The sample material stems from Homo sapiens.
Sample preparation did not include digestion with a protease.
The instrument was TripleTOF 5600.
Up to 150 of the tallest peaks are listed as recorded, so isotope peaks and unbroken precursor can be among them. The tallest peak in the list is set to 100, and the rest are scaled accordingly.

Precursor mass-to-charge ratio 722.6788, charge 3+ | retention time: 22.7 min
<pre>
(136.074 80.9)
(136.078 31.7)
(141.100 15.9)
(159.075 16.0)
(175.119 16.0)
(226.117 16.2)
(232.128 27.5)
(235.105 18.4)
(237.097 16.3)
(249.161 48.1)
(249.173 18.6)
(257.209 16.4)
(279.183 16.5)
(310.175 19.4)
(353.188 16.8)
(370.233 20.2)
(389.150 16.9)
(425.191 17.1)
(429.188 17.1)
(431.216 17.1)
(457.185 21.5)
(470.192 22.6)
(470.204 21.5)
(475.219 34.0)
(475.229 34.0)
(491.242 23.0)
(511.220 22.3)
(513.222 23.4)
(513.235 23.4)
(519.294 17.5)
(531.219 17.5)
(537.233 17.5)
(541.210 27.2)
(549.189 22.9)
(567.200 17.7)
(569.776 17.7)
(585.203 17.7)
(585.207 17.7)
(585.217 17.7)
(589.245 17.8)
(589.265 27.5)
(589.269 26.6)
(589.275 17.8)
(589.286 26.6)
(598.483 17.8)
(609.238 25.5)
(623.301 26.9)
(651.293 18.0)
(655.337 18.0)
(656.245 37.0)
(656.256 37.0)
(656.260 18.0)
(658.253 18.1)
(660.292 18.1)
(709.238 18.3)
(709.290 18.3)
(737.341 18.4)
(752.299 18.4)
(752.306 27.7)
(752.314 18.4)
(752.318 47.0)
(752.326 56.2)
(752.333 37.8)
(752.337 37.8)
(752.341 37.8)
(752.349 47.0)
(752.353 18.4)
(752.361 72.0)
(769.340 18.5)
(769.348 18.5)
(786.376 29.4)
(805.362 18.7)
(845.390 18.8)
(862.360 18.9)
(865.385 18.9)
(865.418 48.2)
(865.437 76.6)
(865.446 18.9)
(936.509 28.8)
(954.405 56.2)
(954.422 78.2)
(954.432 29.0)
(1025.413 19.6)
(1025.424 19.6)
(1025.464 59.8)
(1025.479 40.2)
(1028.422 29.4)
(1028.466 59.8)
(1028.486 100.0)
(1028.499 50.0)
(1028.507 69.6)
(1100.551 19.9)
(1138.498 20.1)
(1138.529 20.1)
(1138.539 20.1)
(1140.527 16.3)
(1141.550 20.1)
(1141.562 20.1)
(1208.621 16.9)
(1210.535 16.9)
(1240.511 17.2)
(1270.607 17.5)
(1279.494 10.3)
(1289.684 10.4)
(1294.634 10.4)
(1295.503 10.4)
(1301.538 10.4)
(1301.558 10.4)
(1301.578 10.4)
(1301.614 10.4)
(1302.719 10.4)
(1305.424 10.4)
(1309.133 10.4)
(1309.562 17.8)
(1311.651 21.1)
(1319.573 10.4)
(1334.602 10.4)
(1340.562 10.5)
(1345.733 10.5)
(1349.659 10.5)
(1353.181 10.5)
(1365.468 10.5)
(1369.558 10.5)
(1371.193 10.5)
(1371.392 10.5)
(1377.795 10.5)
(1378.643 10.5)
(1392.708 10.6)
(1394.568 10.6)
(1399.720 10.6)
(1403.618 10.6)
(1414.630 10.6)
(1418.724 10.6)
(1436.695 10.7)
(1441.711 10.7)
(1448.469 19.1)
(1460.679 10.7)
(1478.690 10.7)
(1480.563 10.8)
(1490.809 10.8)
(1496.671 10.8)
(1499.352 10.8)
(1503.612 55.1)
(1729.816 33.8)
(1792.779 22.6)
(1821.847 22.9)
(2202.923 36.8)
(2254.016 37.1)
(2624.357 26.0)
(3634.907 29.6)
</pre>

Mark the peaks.
mz,ion
475.229,y5
589.269,y6 +N
752.333,y7 +Y
865.418,y8 +I
1028.486,y9 +Y
1141.562,y10 +I
656.256,b6
769.340,b7 +L
954.422,b9 +QG
1025.464,b10 +A
1138.539,b11 +I
1301.614,b12 +Y
752.306,b7-NH3
141.100,a2
470.192,int(PQED)
491.242,int(YNGR)
585.217,int(PQEDD)
136.074,Y immonium

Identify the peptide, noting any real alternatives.
APQEDDLQGAIYIYNGRADG
Confidence: 0.99
Alternatives: none

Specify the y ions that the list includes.
y5, y6, y7, y8, y9 and y10.

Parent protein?
Integrin alpha-4 (ITGA4, P13612), residues 390 to 409.

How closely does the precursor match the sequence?
Error in ppm: +5.6 (calculated m/z 722.6748).